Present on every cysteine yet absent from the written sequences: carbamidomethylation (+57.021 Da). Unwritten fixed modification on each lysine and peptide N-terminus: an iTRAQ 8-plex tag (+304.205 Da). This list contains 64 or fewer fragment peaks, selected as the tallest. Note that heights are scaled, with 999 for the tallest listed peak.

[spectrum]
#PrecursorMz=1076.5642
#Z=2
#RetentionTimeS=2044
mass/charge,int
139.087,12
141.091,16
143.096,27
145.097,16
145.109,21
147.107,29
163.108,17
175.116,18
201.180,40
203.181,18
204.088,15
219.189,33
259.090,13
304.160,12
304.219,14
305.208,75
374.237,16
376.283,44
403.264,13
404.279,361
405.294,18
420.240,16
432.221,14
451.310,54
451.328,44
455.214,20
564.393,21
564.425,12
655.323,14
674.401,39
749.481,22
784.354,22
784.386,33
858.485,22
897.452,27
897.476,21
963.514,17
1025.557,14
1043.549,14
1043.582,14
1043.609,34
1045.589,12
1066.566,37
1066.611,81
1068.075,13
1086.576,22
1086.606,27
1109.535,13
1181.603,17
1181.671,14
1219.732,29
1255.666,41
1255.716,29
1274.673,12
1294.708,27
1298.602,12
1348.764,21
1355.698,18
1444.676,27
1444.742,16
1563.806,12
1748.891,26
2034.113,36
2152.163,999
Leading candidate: VPELDLDGMEGQIK (confidence 99%)
Modified residues: only the fixed ones; Molecular formula: C80[13C]14H158N22[15N]2O30S; Matched intensity: 63%; Bond coverage: 8 of 13; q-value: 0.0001; Measured neutral mass: 2151.114 Da
Peaks accounted for:
- 451.310: y1
- 564.393: y2
- 749.481: y4
- 1066.566: y7
- 1181.603: y8
- 1294.708: y9
- 1748.891: y13
- 404.279: b1
- 858.485: b5
- 1086.606: b7
- 1274.673: b9
- 376.283: a1
- 1068.075: precursor-NH3^2
- 2152.163: precursor
- 455.214: int(PELD)
- 305.208: whole tag

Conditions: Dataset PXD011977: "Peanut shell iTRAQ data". The origin of the sample is Arachis hypogaea. Experimental condition: run type: fraction series; material: shell; extract: high-pH reversed-phase peptide fraction; itraq channels: mixed treatment conditions. Enzymatic digestion was performed using trypsin. Source instrument: TripleTOF 5600.